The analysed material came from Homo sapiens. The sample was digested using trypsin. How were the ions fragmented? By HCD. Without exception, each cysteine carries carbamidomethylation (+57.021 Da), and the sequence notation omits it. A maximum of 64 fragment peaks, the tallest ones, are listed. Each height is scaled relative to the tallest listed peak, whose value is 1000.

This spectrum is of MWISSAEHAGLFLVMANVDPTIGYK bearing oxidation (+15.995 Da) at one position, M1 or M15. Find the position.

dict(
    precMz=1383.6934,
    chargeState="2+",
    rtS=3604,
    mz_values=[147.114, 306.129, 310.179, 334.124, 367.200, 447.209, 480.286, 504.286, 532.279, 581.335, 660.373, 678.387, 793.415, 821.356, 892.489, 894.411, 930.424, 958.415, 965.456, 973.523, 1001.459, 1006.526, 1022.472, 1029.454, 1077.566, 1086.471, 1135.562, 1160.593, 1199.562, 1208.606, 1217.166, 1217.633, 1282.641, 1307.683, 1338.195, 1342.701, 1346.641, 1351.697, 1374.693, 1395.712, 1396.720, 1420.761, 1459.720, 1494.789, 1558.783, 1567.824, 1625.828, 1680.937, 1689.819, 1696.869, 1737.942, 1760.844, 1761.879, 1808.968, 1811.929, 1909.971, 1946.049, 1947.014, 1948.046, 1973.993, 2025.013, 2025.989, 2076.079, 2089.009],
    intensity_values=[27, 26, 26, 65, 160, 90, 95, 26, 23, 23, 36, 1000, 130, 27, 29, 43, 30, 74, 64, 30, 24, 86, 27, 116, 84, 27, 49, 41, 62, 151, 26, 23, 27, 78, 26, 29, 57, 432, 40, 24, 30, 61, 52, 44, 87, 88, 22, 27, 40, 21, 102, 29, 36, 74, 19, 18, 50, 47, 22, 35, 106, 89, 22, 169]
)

Checked against b(9) at 1029.454, y(11) at 1208.606 and y(16) at 1737.942: M1 fits, no fit for M15. The site is M1, and the peptide is written M(+15.99)WISSAEHAGLFLVMANVDPTIGYK.

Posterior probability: 0.99
Matched peaks: 147.114 -> y(1); 306.129 -> a(2); 310.179 -> y(2); 334.124 -> b(2); 367.200 -> y(3); 447.209 -> b(3); 480.286 -> y(4); 532.279 -> int. PTIGY; 581.335 -> y(5); 660.373 -> y(6)-H2O; 678.387 -> y(6); 793.415 -> y(7); 821.356 -> b(7); 892.489 -> y(8); 894.411 -> b(8)-CH4SO; 930.424 -> a(8); 958.415 -> b(8); 965.456 -> b(9)-CH4SO; 973.523 -> y(18)(2+); 1001.459 -> a(9); 1006.526 -> y(9); 1022.472 -> b(10)-CH4SO; 1029.454 -> b(9); 1077.566 -> y(10); 1086.471 -> b(10); 1135.562 -> b(11)-CH4SO; 1160.593 -> y(22)(2+); 1199.562 -> b(11); 1208.606 -> y(11); 1307.683 -> y(12); 1346.641 -> b(12); 1351.697 -> p-CH4SO(2+); 1374.693 -> p-H2O(2+); 1395.712 -> b(13)-CH4SO; 1396.720 -> b(13)-CH4SO iso1; 1420.761 -> y(13); 1459.720 -> b(13); 1494.789 -> b(14)-CH4SO; 1558.783 -> b(14); 1567.824 -> y(14); 1625.828 -> b(15)-CH4SO; 1689.819 -> b(15); 1696.869 -> b(16)-CH4SO; 1737.942 -> y(16); 1760.844 -> b(16); 1808.968 -> y(17); 1909.971 -> b(18)-CH4SO; 1946.049 -> y(18); 1973.993 -> b(18); 2025.013 -> b(19)-CH4SO; 2089.009 -> b(19)